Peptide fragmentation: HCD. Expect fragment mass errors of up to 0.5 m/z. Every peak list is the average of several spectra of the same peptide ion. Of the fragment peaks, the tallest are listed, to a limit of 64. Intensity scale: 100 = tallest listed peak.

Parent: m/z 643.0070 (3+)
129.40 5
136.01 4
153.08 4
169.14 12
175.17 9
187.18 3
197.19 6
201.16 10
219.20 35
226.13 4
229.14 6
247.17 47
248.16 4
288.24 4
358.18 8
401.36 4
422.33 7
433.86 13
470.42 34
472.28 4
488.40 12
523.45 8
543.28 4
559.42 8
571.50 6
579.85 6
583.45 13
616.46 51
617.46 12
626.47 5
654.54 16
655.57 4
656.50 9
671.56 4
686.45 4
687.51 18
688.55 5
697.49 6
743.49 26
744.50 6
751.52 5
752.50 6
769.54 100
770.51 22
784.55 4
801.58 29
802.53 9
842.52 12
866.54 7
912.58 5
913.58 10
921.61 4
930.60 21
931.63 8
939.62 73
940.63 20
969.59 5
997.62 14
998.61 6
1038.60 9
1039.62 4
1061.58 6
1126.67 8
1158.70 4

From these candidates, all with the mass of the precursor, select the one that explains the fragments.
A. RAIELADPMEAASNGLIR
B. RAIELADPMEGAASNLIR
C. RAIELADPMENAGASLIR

Option: C; peptide: RAIELADPMENAGASLIR. Tally of matched b and y ions: 17 for A, 18 for B and 22 for C.

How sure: 0.99
Ion assignments:
175.17 → y1
288.24 → y2
401.36 → y3
201.16 → y3²⁺
488.40 → y4
559.42 → y5
616.46 → y6
687.51 → y7
801.58 → y8
930.60 → y9
1061.58 → y10
1158.70 → y11
579.85 → y11²⁺
470.42 → b4
583.45 → b5
654.54 → b6
769.54 → b7
866.54 → b8
433.86 → b8²⁺
997.62 → b9
1126.67 → b10
656.50 → b12²⁺
784.55 → y8-NH3
912.58 → y9-H2O
913.58 → y9-NH3
751.52 → b7-H2O
752.50 → b7-NH3
626.47 → a6
617.46 → y6 isotope
655.57 → b6 isotope
688.55 → y7 isotope
770.51 → b7 isotope
802.53 → y8 isotope
931.63 → y9 isotope
998.61 → b9 isotope